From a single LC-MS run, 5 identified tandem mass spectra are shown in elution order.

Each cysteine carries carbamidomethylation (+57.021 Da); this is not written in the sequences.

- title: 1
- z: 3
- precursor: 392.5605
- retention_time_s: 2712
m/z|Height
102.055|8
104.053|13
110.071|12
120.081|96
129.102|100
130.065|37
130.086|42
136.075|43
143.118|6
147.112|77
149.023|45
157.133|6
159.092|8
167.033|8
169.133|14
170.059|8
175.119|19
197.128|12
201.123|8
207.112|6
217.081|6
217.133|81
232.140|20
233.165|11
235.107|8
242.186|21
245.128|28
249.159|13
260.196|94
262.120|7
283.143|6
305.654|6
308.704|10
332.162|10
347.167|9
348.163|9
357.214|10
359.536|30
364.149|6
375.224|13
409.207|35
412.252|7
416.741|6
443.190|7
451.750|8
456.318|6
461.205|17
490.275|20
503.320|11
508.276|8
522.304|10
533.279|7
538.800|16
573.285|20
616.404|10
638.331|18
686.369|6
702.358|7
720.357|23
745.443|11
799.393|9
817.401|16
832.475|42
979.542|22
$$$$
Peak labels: 147.112 y1 +K | 260.196 y2 +I | 375.224 y3 +D | 503.320 y4 +K | 616.404 y5 +L | 308.704 y5^2+ | 745.443 y6 +E | 832.475 y7 +S | 416.741 y7^2+ | 979.542 y8 +F | 490.275 y8^2+ | 538.800 y9^2+ +P | 359.536 y9^3+ | 197.128 b2 +VP | 129.102 y1-18 | 130.086 y1-17 | 242.186 y2-18 | 357.214 y3-18 | 169.133 a2 | 332.162 int PFS | 364.149 int FSE | 461.205 int PFSE | 102.055 immonium E | 120.081 immonium F
Proposed peptide: VPFSELKDIK
How sure: 99%

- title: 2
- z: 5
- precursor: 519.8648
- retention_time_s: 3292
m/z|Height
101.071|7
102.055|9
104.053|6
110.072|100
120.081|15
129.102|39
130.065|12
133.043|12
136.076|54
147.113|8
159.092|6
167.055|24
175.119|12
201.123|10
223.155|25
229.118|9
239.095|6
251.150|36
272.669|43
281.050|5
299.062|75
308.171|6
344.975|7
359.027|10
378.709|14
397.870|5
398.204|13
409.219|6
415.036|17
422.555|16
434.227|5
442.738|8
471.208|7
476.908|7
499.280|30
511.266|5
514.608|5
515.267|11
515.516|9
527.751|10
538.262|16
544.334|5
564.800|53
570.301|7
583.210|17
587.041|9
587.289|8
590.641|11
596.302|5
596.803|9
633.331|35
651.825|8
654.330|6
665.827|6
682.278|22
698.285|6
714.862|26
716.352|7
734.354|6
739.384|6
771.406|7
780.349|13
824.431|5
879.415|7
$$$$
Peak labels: 175.119 y1 +R | 544.334 y4 +VNR | 272.669 y4^2+ | 378.709 y6^2+ +PD | 442.738 y7^2+ +Q | 499.280 y8^2+ +L | 564.800 y9^2+ +M | 633.331 y10^2+ +H | 422.555 y10^3+ | 714.862 y11^2+ +Y | 476.908 y11^3+ | 771.406 y12^2+ +I | 514.608 y12^3+ | 590.641 y14^3+ +DL | 251.150 b2 +HL | 409.219 b4 +TG | 538.262 b5 +E | 698.285 b6 +C | 471.208 b8^2+ +KD | 527.751 b9^2+ +L | 665.827 b11^2+ +IY | 734.354 b12^2+ +H | 739.384 y6-17 | 434.227 y7-17^2+ | 223.155 a2 | 201.123 int DL-28 | 229.118 int DL | 101.071 immonium Q | 102.055 immonium E | 104.053 immonium M | 110.072 immonium H | 133.043 immonium C(cam) | 136.076 immonium Y
Proposed peptide: HLTGECKDLIYHMLQPDVNRR
How sure: 99%

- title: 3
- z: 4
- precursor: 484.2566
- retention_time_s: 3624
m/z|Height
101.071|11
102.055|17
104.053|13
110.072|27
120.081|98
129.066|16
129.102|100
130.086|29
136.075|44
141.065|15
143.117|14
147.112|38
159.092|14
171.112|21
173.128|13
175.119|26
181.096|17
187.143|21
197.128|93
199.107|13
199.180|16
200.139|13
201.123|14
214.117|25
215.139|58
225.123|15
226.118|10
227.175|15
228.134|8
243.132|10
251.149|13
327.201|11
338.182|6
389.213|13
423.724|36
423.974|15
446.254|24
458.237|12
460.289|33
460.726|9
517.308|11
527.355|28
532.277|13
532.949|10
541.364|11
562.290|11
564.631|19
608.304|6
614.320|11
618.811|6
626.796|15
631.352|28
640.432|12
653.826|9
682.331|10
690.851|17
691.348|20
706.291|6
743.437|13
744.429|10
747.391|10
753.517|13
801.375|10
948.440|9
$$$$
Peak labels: 147.112 y1 +K | 389.213 y3 +NQ | 517.308 y4 +K | 631.352 y5 +N | 744.429 y6 +L | 446.254 y7^2+ +F | 626.796 y10^2+ +DMD | 690.851 y11^2+ +K | 747.391 y12^2+ +L | 532.277 y13^3+ +T | 564.631 y14^3+ +P | 423.724 y14^4+ | 243.132 b2 +EL | 129.102 y1-18 | 130.086 y1-17 | 614.320 y5-17 | 682.331 y11-17^2+ | 225.123 b2-18 | 102.055 a1 | 215.139 a2 | 101.071 immonium Q | 104.053 immonium M | 120.081 immonium F | 423.974 y14^4+ 13C | 691.348 y11^2+ 13C
Proposed peptide: ELPTLKDMDFLNKNQK
How sure: 99%

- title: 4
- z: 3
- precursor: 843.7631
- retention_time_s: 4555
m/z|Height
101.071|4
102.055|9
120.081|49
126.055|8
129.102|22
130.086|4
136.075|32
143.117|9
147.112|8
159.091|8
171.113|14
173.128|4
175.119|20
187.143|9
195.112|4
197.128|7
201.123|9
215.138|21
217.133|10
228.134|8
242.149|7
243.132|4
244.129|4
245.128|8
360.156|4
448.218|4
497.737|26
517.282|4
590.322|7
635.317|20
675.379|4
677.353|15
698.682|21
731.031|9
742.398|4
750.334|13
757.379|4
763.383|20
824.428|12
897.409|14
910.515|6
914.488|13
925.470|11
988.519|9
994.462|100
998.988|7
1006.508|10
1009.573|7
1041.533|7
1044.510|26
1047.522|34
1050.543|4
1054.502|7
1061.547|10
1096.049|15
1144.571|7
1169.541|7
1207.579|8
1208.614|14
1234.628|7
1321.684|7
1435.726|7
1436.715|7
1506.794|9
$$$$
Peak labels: 175.119 y1 +R | 635.317 y5 | 750.334 y6 +D | 897.409 y7 +F | 994.462 y8 +P | 497.737 y8^2+ | 1207.579 y10 +NV | 171.113 b2 +LG | 448.218 b4 +YN | 914.488 b8 | 1061.547 b9 +F | 1208.614 b10 +F | 1321.684 b11 +L | 1435.726 b12 +N | 1044.510 b9-17 | 143.117 a2 | 173.128 int SI-28 | 197.128 int VP | 201.123 int SI | 217.133 int PF-28 | 228.134 int LN | 245.128 int PF | 360.156 int PFD | 102.055 immonium E | 120.081 immonium F | 136.075 immonium Y
Proposed peptide: LGYNPNRVFFLNVPFDSIMER selected as M+1
How sure: 90%

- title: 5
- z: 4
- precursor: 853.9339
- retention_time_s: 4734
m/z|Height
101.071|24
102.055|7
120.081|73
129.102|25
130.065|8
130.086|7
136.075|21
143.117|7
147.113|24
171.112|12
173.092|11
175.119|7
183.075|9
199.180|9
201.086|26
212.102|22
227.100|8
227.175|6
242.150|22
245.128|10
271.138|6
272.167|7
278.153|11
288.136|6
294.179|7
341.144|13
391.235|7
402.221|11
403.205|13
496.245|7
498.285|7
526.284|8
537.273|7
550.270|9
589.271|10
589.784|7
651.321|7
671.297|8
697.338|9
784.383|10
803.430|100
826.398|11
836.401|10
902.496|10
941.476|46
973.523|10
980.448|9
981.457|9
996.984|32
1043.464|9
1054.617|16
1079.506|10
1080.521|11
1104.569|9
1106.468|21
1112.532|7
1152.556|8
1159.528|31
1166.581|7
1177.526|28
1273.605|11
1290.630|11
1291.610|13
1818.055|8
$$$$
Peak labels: 147.113 y1 +K | 278.153 y2 +M | 391.235 y3 +L | 803.430 y7 | 402.221 y7^2+ | 902.496 y8 +V | 973.523 y9 +A | 1104.569 y10 +M | 941.476 y16^2+ | 201.086 b2 +EA | 496.245 b9^2+ | 1177.526 b11 +GE | 589.271 b11^2+ | 1290.630 b12 +L | 129.102 y1-18 | 130.086 y1-17 | 996.984 y17-17^2+ | 183.075 b2-18 | 826.398 b8-18 | 1159.528 b11-18 | 1273.605 b12-17 | 102.055 a1 | 173.092 a2 | 143.117 int AV-28 | 171.112 int AV | 199.180 int LI-28 | 227.175 int LI | 242.150 int IQ | 245.128 int PF | 526.284 int PDSLL | 101.071 immonium Q | 120.081 immonium F
Proposed peptide: EAVADRTTFGELIQPFFEKEMAVPDSLLMK
How sure: 90%

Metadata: Organism(s): Homo sapiens. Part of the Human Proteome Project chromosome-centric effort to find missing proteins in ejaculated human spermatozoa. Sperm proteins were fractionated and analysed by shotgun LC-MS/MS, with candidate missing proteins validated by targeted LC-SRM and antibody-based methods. Experimental condition: material: ejaculated spermatozoa. Protein cleavage by trypsin. Ion dissociation was performed by HCD.